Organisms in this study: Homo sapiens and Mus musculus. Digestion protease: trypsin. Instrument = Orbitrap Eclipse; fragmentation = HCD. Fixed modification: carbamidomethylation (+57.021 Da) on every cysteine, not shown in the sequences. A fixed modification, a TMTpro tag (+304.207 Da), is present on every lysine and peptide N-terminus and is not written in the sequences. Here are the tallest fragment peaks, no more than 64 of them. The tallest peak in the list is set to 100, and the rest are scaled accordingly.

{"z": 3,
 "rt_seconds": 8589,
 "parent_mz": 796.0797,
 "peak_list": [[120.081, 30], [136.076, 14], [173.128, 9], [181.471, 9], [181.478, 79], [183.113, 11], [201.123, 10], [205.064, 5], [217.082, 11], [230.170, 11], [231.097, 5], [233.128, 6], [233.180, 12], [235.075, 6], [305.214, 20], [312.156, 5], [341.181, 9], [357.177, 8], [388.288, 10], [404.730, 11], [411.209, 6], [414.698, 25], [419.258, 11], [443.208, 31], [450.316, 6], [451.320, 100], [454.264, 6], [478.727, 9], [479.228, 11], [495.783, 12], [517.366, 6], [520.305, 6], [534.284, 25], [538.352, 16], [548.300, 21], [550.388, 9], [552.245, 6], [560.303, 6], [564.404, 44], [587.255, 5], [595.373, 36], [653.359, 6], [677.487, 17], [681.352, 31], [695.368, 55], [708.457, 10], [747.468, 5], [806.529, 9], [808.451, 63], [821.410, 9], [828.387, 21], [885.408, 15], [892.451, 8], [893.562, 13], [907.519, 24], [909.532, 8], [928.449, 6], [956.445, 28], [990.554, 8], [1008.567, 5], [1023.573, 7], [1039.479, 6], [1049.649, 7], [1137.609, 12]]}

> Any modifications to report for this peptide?
Yes. What should be reported: oxidation on M4 and oxidation on M7.

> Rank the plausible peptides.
{"NDFM(+15.99)GAM(+15.99)SFGVSELLK": "confident, 99%"}

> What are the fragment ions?
120.081 -> Imm-F, 305.214 -> cleaved tag, 419.258 -> b1, 451.320 -> y1, 534.284 -> b2, 564.404 -> y2, 653.359 -> a3, 677.487 -> y3, 681.352 -> b3, 806.529 -> y4, 821.410 -> b5-CH4SO, 828.387 -> b4, 885.408 -> b5, 892.451 -> b6-CH4SO, 893.562 -> y5, 928.449 -> a6, 956.445 -> b6, 1039.479 -> b7-CH4SO, 1049.649 -> y7

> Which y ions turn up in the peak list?
y1, y2, y3, y4, y5 and y7.

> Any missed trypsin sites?
No missed sites.

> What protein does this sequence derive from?
Protein kinase C gamma type (PRKCG, P05129, Homo sapiens), residues 253 to 268 (shared; other genes: 1).